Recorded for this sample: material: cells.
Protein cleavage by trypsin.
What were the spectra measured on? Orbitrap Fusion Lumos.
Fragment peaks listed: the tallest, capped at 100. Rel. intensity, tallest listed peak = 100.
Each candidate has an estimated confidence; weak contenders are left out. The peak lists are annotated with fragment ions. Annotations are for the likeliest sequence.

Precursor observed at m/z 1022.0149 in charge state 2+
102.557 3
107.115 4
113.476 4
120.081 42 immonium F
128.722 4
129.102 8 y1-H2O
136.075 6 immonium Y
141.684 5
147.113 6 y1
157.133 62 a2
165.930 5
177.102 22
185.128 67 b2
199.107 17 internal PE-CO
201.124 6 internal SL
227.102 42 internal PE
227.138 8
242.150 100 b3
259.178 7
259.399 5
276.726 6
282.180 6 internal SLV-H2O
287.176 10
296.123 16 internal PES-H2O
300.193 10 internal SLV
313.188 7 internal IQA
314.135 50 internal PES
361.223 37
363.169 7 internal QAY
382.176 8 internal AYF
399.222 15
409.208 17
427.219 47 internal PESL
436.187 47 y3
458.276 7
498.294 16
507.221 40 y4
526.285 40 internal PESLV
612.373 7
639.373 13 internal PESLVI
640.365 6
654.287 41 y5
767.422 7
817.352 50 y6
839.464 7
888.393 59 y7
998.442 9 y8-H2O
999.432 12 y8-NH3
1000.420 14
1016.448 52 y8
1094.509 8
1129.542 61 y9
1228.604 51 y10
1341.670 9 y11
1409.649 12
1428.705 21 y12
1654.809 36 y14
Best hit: ALGFPESLVIQAYFAC(+57.02)EK
Posterior probability: 99%
Elemental formula: C95H143N21O27S
Calculated monoisotopic mass: 2042.0183 Da
Precursor mass error: -1.5 ppm
Intensity explained: 82%
Order not fixed by the main ion series: A1-L2, P5-E6, C16-E17